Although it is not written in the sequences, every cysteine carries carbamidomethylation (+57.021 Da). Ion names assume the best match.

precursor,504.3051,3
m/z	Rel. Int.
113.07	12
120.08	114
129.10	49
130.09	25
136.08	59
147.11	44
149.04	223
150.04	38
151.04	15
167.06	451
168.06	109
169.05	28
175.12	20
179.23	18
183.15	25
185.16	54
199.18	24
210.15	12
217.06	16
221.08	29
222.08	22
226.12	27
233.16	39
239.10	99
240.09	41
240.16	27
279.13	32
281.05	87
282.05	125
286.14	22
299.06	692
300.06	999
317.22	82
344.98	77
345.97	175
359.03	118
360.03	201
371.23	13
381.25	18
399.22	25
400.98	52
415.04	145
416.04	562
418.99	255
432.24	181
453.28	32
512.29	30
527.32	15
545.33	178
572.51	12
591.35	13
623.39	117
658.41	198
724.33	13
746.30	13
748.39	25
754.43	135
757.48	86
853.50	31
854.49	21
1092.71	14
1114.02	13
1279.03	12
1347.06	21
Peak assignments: 113.07 = b2-H2O 2+ | 129.10 = y1-H2O | 130.09 = y1-NH3 | 147.11 = y1 | 226.12 = b2-NH3 | 317.22 = y3 | 432.24 = y4 | 453.28 = b4 | 545.33 = y5 | 623.39 = b6 | 658.41 = y6 | 754.43 = b7 | 757.48 = y7 | 853.50 = b8
First choice: NKPILGMVIIN[Deamidated]GLK
How sure: 0.99
Modified residues: deamidation on N11; Chemical formula: C69H123N17O18S; Calculated mass: 1509.8953 Da; Explained intensity: 19%; Cleavages seen: 8 of 13

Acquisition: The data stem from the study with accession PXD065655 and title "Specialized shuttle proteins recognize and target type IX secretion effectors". Material from Flavobacterium johnsoniae was analysed. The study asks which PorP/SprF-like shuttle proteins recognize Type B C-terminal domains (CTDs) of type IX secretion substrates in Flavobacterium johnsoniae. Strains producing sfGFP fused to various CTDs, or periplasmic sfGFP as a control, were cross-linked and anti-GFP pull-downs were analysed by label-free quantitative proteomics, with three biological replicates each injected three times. The sample: strain: CJ1827 (streptomycin-resistant derivative of ATCC 17061); material: cell lysate; medium: Casitone Yeast Extract (CYE); extract: anti-GFP co-immunoprecipitation after DSSO cross-linking. Enzyme used for proteolysis: trypsin. Spectrometer: Q Exactive Plus. Fragments with a clear isotope pattern were recalculated as singly charged ions.